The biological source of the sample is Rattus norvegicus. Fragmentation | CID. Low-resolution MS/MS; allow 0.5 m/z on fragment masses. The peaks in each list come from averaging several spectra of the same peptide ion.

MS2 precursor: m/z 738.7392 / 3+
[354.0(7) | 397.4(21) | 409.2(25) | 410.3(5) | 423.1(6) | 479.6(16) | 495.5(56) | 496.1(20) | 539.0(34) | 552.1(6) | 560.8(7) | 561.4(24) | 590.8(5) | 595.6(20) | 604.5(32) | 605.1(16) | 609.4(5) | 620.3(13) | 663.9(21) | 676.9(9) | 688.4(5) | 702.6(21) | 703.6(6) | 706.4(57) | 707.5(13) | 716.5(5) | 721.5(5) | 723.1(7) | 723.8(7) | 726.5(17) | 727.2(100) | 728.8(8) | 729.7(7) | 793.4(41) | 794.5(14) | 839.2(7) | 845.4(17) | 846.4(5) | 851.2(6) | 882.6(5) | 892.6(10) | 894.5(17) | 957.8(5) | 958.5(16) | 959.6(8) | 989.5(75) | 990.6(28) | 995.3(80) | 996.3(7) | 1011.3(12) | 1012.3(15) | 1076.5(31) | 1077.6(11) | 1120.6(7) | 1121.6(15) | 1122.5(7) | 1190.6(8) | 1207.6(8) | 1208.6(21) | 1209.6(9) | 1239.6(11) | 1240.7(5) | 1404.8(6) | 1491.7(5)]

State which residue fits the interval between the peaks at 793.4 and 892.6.
The separation is 99.2, consistent with valine (V) at residue mass 99.1.

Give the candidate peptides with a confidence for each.
QPPKSPQVLYSPVSPLSPHR [99%]

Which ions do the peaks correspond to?
m/z 409.2: y3
m/z 496.1: y4
m/z 609.4: y5
m/z 706.4: y6
m/z 793.4: y7
m/z 397.4: y7²⁺
m/z 892.6: y8
m/z 989.5: y9
m/z 495.5: y9²⁺
m/z 1076.5: y10
m/z 539.0: y10²⁺
m/z 1239.6: y11
m/z 620.3: y11²⁺
m/z 676.9: y12²⁺
m/z 726.5: y13²⁺
m/z 839.2: y15²⁺
m/z 882.6: y16²⁺
m/z 995.3: y18²⁺
m/z 663.9: y18³⁺
m/z 688.4: y6-H2O
m/z 845.4: b8-NH3
m/z 958.5: b9-NH3
m/z 1120.6: b10-H2O
m/z 1121.6: b10-NH3
m/z 560.8: b10-H2O²⁺
m/z 1207.6: b11-H2O
m/z 1208.6: b11-NH3
m/z 604.5: b11-H2O²⁺
m/z 1404.8: b13-NH3
m/z 702.6: b13-H2O²⁺
m/z 1491.7: b14-NH3
m/z 894.5: b17-H2O²⁺
m/z 410.3: y3 iso1
m/z 707.5: y6 iso1
m/z 794.5: y7 iso1
m/z 846.4: b8-NH3 iso1
m/z 959.6: b9-NH3 iso1
m/z 990.6: y9 iso1
m/z 1077.6: y10 iso1
m/z 1122.5: b10-NH3 iso1
m/z 1209.6: b11-NH3 iso1
m/z 1240.7: y11 iso1

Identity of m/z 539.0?
At m/z 539.0 the ion is y10²⁺, which denotes the last 10 residues (SPVSPLSPHR), charge 2+.

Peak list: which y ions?
y3, y4, y5, y6, y7, y8, y9, y10, y11, y12, y13, y15, y16 and y18.

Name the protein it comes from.
Protein bassoon (Bsn, O88778), residues 2780 to 2799.